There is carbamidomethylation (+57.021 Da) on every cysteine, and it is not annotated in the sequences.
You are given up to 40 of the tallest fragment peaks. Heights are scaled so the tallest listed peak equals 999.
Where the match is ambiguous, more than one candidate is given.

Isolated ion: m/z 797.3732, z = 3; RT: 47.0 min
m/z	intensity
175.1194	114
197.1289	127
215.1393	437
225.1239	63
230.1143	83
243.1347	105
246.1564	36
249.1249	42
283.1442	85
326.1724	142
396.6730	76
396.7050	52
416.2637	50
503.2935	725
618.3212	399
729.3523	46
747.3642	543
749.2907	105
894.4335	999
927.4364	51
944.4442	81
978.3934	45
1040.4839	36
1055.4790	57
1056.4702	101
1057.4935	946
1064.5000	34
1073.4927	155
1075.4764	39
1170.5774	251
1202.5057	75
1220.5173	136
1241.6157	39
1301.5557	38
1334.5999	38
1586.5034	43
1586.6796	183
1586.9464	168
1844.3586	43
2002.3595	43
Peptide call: ELTQSDRNEM(+15.99)IYFEDSGIAR - very strong
Precursor mass error: +5.1 ppm
Bond coverage: 12 of 19
Measured neutral mass: 2389.098 Da
Stretches of unproven order: E1-L2, T3-N8, G17-I18
Labelled peaks:
175.1194	114	y1
197.1289	127	unknown
215.1393	437	a2
225.1239	63	b2-H2O
230.1143	83	internal TQ
243.1347	105	b2
246.1564	36	y2
249.1249	42	unknown
283.1442	85	unknown
326.1724	142	b3-H2O
396.6730	76	unknown
396.7050	52	unknown
416.2637	50	y4
503.2935	725	y5
618.3212	399	y6
729.3523	46	y7-H2O
747.3642	543	y7
749.2907	105	unknown
894.4335	999	y8
927.4364	51	unknown
944.4442	81	b8
978.3934	45	unknown
1040.4839	36	unknown
1055.4790	57	b9-H2O
1056.4702	101	b9-NH3
1057.4935	946	y9
1064.5000	34	unknown
1073.4927	155	b9
1075.4764	39	unknown
1170.5774	251	y10
1202.5057	75	b10-H2O
1220.5173	136	b10
1241.6157	39	unknown
1301.5557	38	unknown
1334.5999	38	unknown
1586.5034	43	unknown
1586.6796	183	unknown
1586.9464	168	unknown
1844.3586	43	unknown
2002.3595	43	unknown

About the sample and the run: Organism(s): Schistosoma mansoni. Recorded for this sample: material: esophageal fragment; time: adult, 45 days after mouse infection. Digestion enzyme: trypsin.